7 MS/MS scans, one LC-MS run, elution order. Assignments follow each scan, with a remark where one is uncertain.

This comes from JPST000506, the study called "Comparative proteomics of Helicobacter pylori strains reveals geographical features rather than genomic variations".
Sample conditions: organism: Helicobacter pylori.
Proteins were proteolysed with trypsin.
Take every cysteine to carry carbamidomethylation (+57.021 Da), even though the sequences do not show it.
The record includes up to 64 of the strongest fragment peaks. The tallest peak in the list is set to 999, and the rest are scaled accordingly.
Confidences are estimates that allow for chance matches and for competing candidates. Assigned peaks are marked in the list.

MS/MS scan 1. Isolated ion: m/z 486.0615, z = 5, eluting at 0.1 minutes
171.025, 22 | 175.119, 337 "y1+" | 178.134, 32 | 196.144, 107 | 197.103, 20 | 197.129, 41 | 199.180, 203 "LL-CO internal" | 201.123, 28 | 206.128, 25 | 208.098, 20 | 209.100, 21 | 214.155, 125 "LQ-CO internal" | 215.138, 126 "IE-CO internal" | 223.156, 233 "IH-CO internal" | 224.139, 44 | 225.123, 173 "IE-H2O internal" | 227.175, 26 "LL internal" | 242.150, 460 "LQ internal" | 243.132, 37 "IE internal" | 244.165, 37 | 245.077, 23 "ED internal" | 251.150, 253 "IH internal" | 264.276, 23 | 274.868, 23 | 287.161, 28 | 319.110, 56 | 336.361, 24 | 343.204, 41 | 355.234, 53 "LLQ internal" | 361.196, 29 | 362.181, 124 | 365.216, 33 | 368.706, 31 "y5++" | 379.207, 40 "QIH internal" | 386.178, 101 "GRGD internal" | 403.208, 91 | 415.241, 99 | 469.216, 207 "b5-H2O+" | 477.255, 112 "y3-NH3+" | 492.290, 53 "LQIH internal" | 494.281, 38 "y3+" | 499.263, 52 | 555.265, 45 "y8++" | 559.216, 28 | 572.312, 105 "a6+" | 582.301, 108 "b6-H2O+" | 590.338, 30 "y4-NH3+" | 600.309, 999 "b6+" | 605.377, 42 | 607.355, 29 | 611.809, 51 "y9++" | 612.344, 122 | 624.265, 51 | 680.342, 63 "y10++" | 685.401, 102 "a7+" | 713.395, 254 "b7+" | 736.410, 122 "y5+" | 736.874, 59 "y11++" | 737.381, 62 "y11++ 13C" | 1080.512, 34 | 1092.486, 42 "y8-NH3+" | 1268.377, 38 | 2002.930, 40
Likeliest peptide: TGRGDLLLQIHIEEDEIYRR
Reliability: 90%
Modified residues: none | Calculated monoisotopic mass: 2425.2714 Da | Bonds covered: 9 of 19 | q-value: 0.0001

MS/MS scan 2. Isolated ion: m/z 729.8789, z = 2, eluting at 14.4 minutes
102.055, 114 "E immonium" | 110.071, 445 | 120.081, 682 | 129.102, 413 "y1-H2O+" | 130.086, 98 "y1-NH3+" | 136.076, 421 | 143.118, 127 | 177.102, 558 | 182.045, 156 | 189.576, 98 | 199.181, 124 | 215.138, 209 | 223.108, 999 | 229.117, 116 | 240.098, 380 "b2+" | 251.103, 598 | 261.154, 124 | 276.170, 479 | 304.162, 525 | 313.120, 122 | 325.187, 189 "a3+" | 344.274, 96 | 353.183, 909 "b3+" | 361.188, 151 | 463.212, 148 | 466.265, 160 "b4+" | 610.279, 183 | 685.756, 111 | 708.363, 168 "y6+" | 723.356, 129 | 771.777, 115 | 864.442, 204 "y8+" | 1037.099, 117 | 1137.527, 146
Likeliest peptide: [Gln->pyro-Glu]-QQLIEGVSDLM[Oxidation]VK
Reliability: 90%
Modified residues: cyclisation to pyroglutamate on the N-terminus and oxidation on M11 | Calculated monoisotopic mass: 1457.7436 Da | Bonds covered: 5 of 12 | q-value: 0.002

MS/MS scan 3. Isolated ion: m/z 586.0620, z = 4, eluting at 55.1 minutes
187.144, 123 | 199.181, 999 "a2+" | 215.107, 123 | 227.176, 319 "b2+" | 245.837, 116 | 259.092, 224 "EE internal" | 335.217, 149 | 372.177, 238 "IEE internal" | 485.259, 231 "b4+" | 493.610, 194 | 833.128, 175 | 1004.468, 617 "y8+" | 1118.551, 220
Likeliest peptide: LIEELIANSQLIANEEEREK
Reliability: 60%
Alternatives: other - 40%

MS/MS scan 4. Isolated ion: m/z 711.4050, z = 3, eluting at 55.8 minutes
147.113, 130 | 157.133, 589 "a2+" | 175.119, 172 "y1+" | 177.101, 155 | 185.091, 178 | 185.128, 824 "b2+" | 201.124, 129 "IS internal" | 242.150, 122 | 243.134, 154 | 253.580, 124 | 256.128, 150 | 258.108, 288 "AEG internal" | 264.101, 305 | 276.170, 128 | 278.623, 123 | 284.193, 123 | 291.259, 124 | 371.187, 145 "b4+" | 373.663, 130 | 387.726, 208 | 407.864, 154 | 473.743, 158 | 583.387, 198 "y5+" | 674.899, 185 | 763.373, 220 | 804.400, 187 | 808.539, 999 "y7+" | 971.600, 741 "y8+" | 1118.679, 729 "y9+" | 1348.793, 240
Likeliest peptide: IAEGIGMISAAFYPKPVIVR
Reliability: 90%
Modified residues: none | Calculated monoisotopic mass: 2131.1864 Da | Bonds covered: 7 of 19 | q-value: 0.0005

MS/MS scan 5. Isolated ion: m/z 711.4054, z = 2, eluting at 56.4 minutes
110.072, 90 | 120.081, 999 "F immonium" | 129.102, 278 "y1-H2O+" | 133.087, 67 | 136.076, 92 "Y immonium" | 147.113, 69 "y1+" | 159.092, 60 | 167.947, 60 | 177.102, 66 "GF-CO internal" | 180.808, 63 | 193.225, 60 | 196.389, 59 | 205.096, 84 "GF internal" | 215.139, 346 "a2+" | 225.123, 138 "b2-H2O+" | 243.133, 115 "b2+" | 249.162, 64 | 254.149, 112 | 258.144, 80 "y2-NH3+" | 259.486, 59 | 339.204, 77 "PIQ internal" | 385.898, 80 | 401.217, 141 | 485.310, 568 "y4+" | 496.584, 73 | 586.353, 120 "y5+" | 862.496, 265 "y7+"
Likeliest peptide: ELGFLYLTPIQK
Reliability: 90%
Modified residues: none | Calculated monoisotopic mass: 1420.7966 Da | Bonds covered: 5 of 11 | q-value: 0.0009

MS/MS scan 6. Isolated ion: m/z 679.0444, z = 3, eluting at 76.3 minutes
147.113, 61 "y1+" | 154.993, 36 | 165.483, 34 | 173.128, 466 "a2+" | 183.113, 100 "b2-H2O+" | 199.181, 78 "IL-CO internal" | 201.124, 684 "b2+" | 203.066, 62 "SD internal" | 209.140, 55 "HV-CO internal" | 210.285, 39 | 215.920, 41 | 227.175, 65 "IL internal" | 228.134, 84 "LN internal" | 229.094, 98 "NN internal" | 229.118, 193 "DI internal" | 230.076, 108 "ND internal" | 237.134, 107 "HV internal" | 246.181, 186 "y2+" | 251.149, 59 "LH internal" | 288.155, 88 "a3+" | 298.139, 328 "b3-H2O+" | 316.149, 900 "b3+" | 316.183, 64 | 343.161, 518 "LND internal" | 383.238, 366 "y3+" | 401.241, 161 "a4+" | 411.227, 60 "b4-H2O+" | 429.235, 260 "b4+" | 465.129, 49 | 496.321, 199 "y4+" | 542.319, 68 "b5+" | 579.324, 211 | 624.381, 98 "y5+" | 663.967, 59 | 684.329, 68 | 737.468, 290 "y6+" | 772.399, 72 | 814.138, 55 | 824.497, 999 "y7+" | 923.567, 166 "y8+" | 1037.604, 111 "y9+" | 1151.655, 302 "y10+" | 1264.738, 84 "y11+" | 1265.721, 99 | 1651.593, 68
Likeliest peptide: ISDILNDINNVSLQLHVK
Reliability: 99%
Modified residues: none | Calculated monoisotopic mass: 2034.1110 Da | Bonds covered: 15 of 17 | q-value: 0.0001

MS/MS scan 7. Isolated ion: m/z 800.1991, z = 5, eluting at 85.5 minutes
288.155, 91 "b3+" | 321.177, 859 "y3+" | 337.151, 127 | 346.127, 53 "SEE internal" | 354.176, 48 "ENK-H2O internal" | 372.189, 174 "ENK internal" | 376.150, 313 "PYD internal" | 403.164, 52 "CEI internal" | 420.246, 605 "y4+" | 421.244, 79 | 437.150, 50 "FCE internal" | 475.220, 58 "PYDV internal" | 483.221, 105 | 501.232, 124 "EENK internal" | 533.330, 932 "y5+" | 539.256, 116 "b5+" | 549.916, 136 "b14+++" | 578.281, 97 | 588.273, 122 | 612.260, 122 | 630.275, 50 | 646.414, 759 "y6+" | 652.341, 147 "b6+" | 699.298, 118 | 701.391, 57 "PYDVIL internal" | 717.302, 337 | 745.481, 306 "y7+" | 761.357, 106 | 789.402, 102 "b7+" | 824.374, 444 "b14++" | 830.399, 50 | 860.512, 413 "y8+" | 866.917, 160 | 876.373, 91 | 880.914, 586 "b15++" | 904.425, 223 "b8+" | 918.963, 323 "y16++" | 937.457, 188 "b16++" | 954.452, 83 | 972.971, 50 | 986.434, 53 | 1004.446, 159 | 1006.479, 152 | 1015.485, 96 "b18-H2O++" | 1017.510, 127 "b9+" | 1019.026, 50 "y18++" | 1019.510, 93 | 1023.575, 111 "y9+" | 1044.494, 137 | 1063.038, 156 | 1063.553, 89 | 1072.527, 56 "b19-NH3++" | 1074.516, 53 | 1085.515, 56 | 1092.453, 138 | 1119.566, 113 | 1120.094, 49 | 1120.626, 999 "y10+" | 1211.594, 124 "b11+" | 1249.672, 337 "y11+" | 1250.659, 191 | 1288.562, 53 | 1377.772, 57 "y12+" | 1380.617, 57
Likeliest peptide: SISHNLHDLGHFCEIISSISEENKEPYDVILVSSK
Reliability: 99%
Modified residues: only the fixed ones | Calculated monoisotopic mass: 3995.9575 Da | Bonds covered: 22 of 34 | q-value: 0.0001